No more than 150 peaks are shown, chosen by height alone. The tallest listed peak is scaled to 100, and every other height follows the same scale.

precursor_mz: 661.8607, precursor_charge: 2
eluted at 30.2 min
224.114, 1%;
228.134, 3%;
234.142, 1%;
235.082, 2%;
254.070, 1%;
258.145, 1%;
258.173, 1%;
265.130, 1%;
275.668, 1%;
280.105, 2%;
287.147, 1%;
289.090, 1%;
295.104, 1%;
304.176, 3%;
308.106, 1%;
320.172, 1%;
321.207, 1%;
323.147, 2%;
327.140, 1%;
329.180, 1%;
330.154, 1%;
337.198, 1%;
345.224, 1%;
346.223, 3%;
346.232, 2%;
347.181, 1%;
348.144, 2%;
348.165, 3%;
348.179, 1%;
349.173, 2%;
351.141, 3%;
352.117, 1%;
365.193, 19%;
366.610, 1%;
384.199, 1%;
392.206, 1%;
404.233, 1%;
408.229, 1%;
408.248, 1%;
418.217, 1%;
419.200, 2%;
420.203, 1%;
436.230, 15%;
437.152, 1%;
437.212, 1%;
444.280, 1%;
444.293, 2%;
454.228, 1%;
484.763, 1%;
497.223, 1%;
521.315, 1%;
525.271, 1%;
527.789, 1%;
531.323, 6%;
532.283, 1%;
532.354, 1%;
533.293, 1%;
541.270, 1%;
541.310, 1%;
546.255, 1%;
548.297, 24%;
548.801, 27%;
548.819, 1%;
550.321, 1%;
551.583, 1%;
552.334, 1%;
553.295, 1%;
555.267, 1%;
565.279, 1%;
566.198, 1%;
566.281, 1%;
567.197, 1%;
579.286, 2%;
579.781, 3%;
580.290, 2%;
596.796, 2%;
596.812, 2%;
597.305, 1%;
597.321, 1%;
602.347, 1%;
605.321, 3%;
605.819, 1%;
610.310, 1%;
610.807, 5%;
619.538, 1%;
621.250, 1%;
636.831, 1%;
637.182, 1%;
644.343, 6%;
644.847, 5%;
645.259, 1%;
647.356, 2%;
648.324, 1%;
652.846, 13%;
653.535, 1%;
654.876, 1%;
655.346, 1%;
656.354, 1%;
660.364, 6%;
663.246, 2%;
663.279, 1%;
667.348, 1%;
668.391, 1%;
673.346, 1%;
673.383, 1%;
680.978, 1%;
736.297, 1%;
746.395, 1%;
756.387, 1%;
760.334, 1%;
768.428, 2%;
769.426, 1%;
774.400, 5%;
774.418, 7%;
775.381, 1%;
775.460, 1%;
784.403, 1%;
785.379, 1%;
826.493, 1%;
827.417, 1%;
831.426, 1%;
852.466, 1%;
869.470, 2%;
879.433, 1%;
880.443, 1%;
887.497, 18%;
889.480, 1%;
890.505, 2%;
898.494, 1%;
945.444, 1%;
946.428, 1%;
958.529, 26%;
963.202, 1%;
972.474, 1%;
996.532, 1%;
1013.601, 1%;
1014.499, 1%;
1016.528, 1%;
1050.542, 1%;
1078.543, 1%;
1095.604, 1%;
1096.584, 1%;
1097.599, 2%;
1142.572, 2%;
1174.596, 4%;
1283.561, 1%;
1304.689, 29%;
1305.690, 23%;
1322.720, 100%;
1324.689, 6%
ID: LNHALNESVAVR
Estimated probability: 99%
Modified residues: none | Chemical formula: C56H95N19O18 | Error: -2.6 ppm | Explained intensity: 53% | Taxon: Caulobacter vibrioides | Neutral mass: 1321.707 Da | Order taken from the database: L5-E7, V11-R12
Assigned peaks: b(2)+ = 228.134, int SVA = 258.145, int NHA = 323.147, a(3)+ = 337.198, y(3)+ = 345.224, b(3)-H2O+ = 347.181, b(3)-NH3+ = 348.165, b(3)+ = 365.193, b(4)-H2O+ = 418.217, b(4)-NH3+ = 419.200, b(4)+ = 436.230, y(4)+ = 444.293, b(10)++ = 525.271, y(5)+ = 531.323, b(5)-NH3+ = 532.283, y(10)++ = 548.297, y(10)++ isotope = 548.801, y(11)-NH3++ = 596.812, y(11)++ = 605.321, y(11)++ isotope = 605.819, b(7)-NH3+ = 775.381, b(8)+ = 879.433, y(8)+ = 887.497, y(9)+ = 958.529, prec+ = 1322.720

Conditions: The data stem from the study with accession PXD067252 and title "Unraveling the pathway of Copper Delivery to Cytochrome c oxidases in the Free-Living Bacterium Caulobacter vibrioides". In terms of species, the sample is from Caulobacter vibrioides NA1000. Proteolysis was carried out with trypsin. Analysis was carried out on timsTOF Pro.